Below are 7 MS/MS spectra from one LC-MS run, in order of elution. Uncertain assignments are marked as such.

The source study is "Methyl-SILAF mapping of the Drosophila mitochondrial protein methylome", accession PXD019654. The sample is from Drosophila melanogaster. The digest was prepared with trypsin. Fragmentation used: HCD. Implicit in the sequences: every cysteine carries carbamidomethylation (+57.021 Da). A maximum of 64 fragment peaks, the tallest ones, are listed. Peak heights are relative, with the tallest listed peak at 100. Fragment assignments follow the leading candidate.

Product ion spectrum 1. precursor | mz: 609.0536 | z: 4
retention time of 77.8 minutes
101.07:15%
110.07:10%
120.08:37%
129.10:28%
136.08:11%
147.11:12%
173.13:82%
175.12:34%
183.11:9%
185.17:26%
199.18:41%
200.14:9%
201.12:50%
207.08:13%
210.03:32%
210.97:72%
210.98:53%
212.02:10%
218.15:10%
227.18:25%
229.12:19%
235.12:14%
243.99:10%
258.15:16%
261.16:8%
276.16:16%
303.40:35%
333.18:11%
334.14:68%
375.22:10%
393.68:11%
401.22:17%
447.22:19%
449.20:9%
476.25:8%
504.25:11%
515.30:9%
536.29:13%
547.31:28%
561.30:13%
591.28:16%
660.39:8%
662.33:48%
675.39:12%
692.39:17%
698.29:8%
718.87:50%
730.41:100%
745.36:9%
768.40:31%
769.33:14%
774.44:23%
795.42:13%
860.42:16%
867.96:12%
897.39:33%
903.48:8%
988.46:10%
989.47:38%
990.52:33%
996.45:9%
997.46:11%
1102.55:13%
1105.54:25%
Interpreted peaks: 175.12 y(1) +R | 536.29 y(4) +PYT | 692.39 y(5) +R | 561.30 y(8)²⁺ +KWD | 662.33 y(10)²⁺ +SD | 718.87 y(11)²⁺ +I | 768.40 y(12)²⁺ +V | 867.96 y(14)²⁺ +AQ | 698.29 b(6) | 769.33 b(7) +A | 897.39 b(8) +Q | 449.20 b(8)²⁺ | 996.45 b(9) +V | 207.08 a(2) | 101.07 imm. Q | 110.07 imm. H | 136.08 imm. Y | 997.46 b(9) isotope
Candidate peptides:
1. M(+15.99)SPHTQAQVISDKWDRPYTR as its M+1 isotope: strong, 95%
Calculated monoisotopic mass: 2431.1703 Da; Bond coverage: 9 of 19; Source protein: Glycine cleavage system P protein (Gldc, Q9VH09); Residues: 923-942; Taxon: Drosophila melanogaster; Measured neutral mass: 2432.185 Da (M+1 peak)

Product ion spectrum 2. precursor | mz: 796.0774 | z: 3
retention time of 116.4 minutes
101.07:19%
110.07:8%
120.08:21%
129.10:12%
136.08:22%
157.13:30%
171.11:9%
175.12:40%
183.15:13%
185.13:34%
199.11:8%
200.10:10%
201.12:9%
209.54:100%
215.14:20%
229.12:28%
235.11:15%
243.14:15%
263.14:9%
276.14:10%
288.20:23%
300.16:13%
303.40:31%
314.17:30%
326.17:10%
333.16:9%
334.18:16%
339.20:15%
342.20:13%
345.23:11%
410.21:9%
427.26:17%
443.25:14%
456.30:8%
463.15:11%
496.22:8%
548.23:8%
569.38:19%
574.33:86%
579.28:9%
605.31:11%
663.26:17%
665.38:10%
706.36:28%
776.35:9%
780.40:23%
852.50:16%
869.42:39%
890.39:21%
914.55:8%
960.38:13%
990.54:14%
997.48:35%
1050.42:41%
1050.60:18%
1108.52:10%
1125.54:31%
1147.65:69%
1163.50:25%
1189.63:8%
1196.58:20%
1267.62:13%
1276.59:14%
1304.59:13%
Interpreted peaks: 175.12 y(1) +R | 288.20 y(2) +L | 345.23 y(3) +G | 605.31 y(5) +ME | 706.36 y(6) +T | 869.42 y(7) +Y | 997.48 y(8) +Q | 1125.54 y(9) +Q | 1196.58 y(10) +A | 1267.62 y(11) +A | 665.38 b(6) | 780.40 b(7) +D | 990.54 b(9) +PL | 1189.63 b(11) +QA | 1108.52 y(9)-NH3 | 199.11 b(2)-NH3 | 300.16 int. EGL | 314.17 int. VVD | 326.17 int. DPL | 339.20 int. PLQ | 101.07 imm. Q | 110.07 imm. H | 136.08 imm. Y
Candidate peptides:
1. SKHNVVDPLQAAQQYTMEGLR as its M+1 isotope: very strong, 99%
Calculated monoisotopic mass: 2384.1907 Da; Bond coverage: 13 of 20; Source protein: Methionine--tRNA ligase, mitochondrial (MetRS-m, Q9VFL5); Residues: 321-341; Taxon: Drosophila melanogaster; Measured neutral mass: 2385.210 Da (M+1 peak)

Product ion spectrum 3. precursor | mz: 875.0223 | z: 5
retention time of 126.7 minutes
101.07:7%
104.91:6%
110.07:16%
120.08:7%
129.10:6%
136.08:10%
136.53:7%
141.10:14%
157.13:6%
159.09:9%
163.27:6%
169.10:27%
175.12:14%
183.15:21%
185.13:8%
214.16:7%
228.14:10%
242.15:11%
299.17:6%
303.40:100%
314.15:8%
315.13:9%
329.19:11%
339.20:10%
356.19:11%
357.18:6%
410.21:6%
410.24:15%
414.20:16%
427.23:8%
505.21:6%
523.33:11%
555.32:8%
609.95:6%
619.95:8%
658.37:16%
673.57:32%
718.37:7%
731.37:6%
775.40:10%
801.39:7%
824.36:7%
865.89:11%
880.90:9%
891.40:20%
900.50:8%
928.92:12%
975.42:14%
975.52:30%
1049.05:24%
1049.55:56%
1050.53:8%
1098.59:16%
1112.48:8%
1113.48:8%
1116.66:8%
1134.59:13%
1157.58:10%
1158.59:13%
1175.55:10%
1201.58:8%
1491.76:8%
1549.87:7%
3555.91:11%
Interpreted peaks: 175.12 y(1) +R | 975.42 y(8) | 1112.48 y(9) +H | 928.92 y(15)²⁺ | 169.10 b(2) +AP | 410.24 b(4) +IQ | 523.33 b(5) +I | 141.10 a(2) | 101.07 imm. Q | 110.07 imm. H | 120.08 imm. F | 136.08 imm. Y | 159.09 imm. W | 1113.48 y(9) isotope
Candidate peptides:
1. APIQIITGSAGCKEEREPFSNDLPIWNAYHSNDYGYTR as its M+1 isotope: weak, 50%
2. APIQIITGSAGCKEEREPFSN(+0.98)DLPIWNAYHSNDYGYTR: very weak, 10%
3. none of these: weak, 40%
Measured neutral mass: 4370.075 Da (M+1 peak)

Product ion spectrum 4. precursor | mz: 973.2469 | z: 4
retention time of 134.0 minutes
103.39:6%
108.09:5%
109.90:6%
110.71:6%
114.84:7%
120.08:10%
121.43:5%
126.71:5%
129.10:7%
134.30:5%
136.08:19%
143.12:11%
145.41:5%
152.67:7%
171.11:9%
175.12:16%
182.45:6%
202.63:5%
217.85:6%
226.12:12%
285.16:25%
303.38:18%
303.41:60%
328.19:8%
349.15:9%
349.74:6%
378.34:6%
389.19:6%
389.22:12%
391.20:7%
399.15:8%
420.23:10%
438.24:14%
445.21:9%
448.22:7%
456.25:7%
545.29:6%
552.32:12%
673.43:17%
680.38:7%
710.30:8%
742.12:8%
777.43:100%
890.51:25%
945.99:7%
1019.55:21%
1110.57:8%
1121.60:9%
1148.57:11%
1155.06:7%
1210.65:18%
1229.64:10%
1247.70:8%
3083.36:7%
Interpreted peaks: 175.12 y(1) +R | 552.32 y(4) +YLT | 680.38 y(5) +Q | 777.43 y(6) +P | 389.22 y(6)²⁺ | 890.51 y(7) +L | 1019.55 y(8) +E | 171.11 b(2) +VA | 285.16 b(3) +N | 448.22 b(4) +Y | 143.12 a(2) | 420.23 a(4) | 226.12 int. PQ | 349.15 int. ANY | 391.20 int. NYL | 136.08 imm. Y
Candidate peptides:
1. VANYLGEVLEDQRDKLHENLMANNTELPQYLTR as its M+3 isotope: moderate, 70%
2. VANYLGEVLEDQRDKLHEN(+0.98)LMANNTELPQYLTR as its M+2 isotope: very weak, 5%
3. VANYLGEVLEDQRDKLHENLMAN(+0.98)NTELPQYLTR as its M+2 isotope: very weak, 5%
4. none of these: very weak, 20%
Source protein: Isoform A of V-type proton ATPase subunit C (Vha44, Q9V7N5-2); Residues: 73-105; Taxon: Drosophila melanogaster; Measured neutral mass: 3888.958 Da (M+3 peak)

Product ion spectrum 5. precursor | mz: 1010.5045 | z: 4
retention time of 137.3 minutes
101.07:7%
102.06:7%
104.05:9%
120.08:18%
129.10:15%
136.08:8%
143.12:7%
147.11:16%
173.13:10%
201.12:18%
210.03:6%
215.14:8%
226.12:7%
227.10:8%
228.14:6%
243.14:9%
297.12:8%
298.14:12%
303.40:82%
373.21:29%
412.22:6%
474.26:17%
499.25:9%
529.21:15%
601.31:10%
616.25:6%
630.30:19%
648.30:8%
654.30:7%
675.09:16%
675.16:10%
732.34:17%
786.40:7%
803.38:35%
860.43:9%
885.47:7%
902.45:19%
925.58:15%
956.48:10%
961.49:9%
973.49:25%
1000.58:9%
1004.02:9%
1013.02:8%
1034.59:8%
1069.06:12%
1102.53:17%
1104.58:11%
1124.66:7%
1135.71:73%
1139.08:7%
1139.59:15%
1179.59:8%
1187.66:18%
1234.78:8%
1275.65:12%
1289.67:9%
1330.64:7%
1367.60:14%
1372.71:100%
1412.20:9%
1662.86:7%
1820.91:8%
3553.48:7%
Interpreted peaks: 147.11 y(1) +K | 373.21 y(3) +PE | 474.26 y(4) +T | 732.34 y(6) +EE | 803.38 y(7) +A | 902.45 y(8) +V | 973.49 y(9) +A | 1102.53 y(10) +E | 1330.64 y(12) +DI | 1069.06 b(18)²⁺ | 1104.58 b(19)²⁺ +A | 1412.20 b(26)²⁺ | 129.10 y(1)-H2O | 1004.02 b(17)-NH3²⁺ | 1139.59 b(20)-NH3²⁺ | 102.06 a(1) | 226.12 int. PAG | 529.21 int. PAGGMD | 104.05 imm. M | 136.08 imm. Y
Candidate peptides:
1. ETYLCILLDREHNGPVLIASPAGGMDIEAVAEETPEK as its M+1 isotope: weak, 60%
2. ETYLCILLDREHN(+0.98)GPVLIASPAGGMDIEAVAEETPEK: very weak, 15%
3. none of these: very weak, 25%
Measured neutral mass: 4037.989 Da (M+1 peak)

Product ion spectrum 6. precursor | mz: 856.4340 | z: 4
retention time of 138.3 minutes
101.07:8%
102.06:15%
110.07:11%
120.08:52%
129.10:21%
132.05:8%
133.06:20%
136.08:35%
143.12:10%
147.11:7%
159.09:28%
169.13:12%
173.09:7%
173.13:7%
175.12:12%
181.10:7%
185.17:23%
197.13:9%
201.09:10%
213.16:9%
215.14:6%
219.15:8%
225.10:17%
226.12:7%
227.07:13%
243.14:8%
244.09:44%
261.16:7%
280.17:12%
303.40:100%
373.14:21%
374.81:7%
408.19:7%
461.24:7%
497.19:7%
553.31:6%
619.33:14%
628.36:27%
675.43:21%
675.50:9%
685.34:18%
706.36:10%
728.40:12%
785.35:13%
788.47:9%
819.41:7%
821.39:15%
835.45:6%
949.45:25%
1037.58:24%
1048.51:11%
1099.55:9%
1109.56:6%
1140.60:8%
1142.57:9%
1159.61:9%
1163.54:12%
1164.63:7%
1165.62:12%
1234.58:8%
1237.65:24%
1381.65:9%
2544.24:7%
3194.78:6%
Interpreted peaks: 147.11 y(1) +K | 685.34 y(5) | 1140.60 y(9) | 1237.65 y(10) +P | 619.33 y(10)²⁺ | 819.41 y(13)²⁺ +VDW | 244.09 b(2) +DQ | 373.14 b(3) +E | 129.10 y(1)-H2O | 227.07 b(2)-NH3 | 226.12 int. GAP | 408.19 int. PFY | 461.24 int. FVVD | 553.31 int. PAQQK | 101.07 imm. Q | 102.06 imm. E | 110.07 imm. H | 120.08 imm. F | 136.08 imm. Y | 159.09 imm. W
Candidate peptides:
1. DQELFLVAHCGAPVFVVDWPAQQKPFYMK as its M+2 isotope: strong, 90%
Calculated monoisotopic mass: 3419.6835 Da; Bond coverage: 7 of 28; Source protein: asparagine--tRNA ligase (AsnRS-m, Q7JZR5); Residues: 338-366; Taxon: Drosophila melanogaster; Measured neutral mass: 3421.707 Da (M+2 peak)

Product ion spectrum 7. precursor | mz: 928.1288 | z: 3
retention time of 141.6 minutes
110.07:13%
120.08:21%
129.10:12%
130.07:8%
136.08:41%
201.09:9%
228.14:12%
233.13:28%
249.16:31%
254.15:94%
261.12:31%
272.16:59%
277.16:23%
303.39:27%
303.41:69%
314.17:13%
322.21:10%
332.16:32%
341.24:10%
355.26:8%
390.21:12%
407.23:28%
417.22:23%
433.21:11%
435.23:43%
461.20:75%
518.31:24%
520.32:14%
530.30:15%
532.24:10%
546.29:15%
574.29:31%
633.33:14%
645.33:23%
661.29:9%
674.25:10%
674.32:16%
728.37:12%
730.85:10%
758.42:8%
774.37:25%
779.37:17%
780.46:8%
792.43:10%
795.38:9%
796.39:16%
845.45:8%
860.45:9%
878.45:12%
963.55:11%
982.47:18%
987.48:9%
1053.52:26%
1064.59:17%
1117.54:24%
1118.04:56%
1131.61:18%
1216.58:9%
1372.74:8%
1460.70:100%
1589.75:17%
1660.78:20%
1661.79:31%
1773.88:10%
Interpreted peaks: 518.31 y(4) | 633.33 y(5) +D | 982.47 y(7) +WY | 1053.52 y(8) +A | 1216.58 y(9) +Y | 1460.70 y(11) +PF | 730.85 y(11)²⁺ | 1589.75 y(12) +E | 795.38 y(12)²⁺ | 1660.78 y(13) +A | 1773.88 y(14) +I | 987.48 y(16)²⁺ +AE | 1117.54 y(18)²⁺ +PY | 272.16 b(3) +GTL | 435.23 b(4) +Y | 779.37 y(6)-NH3 | 254.15 b(3)-H2O | 417.22 b(4)-H2O | 530.30 b(5)-H2O | 407.23 a(4) | 201.09 int. AE | 233.13 int. PY-CO | 249.16 int. LY-CO | 261.12 int. PY | 277.16 int. LY | 314.17 int. AEI | 332.16 int. PYA | 461.20 int. PYAE | 574.29 int. PYAEI | 645.33 int. PYAEIA | 120.08 imm. F | 136.08 imm. Y | 1118.04 y(18)²⁺ isotope | 1661.79 y(13) isotope
Candidate peptides:
1. GTLYIPYAEIAEPFYAWYDKNTR as its M+1 isotope: very strong, 99%
Calculated monoisotopic mass: 2780.3486 Da; Bond coverage: 13 of 22; Source protein: 26-29kD-proteinase (CtsK1, Q9V3U6); Residues: 33-55; Taxon: Drosophila melanogaster; Measured neutral mass: 2781.365 Da (M+1 peak)